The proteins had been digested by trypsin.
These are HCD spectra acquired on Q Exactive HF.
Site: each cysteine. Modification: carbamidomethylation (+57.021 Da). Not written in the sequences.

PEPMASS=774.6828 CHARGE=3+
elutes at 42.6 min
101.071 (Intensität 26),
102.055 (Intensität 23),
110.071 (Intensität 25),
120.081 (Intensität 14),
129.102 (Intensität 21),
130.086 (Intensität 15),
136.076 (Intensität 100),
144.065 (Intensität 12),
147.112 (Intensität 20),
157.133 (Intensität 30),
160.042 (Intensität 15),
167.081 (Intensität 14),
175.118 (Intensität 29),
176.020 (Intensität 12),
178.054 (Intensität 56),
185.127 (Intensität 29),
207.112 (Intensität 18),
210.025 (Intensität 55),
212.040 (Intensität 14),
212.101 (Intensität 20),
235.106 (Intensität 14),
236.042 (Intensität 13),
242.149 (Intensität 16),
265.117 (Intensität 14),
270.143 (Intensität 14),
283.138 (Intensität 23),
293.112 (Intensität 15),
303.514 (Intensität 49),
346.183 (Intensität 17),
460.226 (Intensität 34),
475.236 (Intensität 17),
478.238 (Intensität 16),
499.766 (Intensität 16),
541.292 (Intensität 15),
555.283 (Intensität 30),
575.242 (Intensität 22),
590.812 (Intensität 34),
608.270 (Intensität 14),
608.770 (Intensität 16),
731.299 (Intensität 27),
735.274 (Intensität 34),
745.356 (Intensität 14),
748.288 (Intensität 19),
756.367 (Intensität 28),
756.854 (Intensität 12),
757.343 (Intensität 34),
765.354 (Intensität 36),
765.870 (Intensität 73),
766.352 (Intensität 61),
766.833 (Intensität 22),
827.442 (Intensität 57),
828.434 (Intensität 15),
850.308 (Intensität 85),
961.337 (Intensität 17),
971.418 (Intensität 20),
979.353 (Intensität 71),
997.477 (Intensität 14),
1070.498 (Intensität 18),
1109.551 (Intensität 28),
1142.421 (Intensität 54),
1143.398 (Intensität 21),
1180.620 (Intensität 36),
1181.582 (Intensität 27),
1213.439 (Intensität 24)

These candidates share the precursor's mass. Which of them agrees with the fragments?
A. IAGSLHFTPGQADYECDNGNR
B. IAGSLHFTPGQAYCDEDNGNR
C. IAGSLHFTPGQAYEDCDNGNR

Candidate C. Compare the matched b and y ions: 14 for A, 14 for B and 16 for C.

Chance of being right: 99%
Peak labels: imm. Q at 101.071; imm. E at 102.055; imm. H at 110.071; imm. F at 120.081; imm. Y at 136.076; a(2) at 157.133; y(1) at 175.118; b(2) at 185.127; internal AY-CO at 207.112; internal AY at 235.106; b(3) at 242.149; internal YE-CO at 265.117; internal PGQ at 283.138; internal YE at 293.112; y(3) at 346.183; y(4) at 460.226; b(11)(2+) at 555.283; y(5) at 575.242; b(12)(2+) at 590.812; y(6) at 735.274; y(13)(2+) at 748.288; b(8) at 827.442; y(7) at 850.308; y(8)-H2O at 961.337; y(8) at 979.353; y(9) at 1142.421; b(12) at 1180.620; y(10) at 1213.439